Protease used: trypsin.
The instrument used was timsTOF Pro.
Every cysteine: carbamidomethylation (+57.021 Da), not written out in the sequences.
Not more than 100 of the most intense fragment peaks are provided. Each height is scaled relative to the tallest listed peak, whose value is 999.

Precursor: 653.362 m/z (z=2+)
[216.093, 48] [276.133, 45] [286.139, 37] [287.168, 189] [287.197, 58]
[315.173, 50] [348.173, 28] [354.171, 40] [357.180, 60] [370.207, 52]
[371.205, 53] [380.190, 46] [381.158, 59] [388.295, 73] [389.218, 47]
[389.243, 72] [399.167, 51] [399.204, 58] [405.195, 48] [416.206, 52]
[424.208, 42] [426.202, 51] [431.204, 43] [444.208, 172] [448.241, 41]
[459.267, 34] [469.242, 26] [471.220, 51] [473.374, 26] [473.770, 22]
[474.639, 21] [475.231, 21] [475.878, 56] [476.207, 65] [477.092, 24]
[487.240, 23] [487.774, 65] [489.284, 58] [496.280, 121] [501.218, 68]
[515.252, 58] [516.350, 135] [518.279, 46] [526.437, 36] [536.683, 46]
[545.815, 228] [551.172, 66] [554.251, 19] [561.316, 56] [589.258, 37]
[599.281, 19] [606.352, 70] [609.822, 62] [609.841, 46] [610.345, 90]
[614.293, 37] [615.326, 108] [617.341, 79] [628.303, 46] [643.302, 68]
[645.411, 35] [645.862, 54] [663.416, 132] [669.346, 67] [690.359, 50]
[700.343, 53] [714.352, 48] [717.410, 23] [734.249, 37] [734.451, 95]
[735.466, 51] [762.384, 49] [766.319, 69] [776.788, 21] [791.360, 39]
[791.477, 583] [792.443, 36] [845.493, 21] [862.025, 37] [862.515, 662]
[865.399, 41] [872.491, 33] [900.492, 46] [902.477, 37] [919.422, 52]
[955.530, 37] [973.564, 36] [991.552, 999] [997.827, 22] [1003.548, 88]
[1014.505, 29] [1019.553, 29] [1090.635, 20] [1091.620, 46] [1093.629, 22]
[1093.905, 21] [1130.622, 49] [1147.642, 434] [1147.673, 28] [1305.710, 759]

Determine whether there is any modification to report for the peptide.
Negative.

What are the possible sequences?
SAGVEAGAFGALKK, 99%

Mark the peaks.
{"388.295": "y3", "516.350": "y5", "663.416": "y6", "734.451": "y7", "791.477": "y8", "862.515": "y9", "991.552": "y10", "496.280": "y10++", "1090.635": "y11", "545.815": "y11++", "1147.642": "y12", "609.841": "y13++", "444.208": "b5", "515.252": "b6", "643.302": "b8", "845.493": "y9-NH3", "487.774": "y10-NH3++", "1130.622": "y12-NH3", "426.202": "b5-H2O", "554.251": "b7-H2O", "1305.710": "p", "276.133": "internal-GAF", "286.139": "internal-GVE", "389.218": "internal-FGAL"}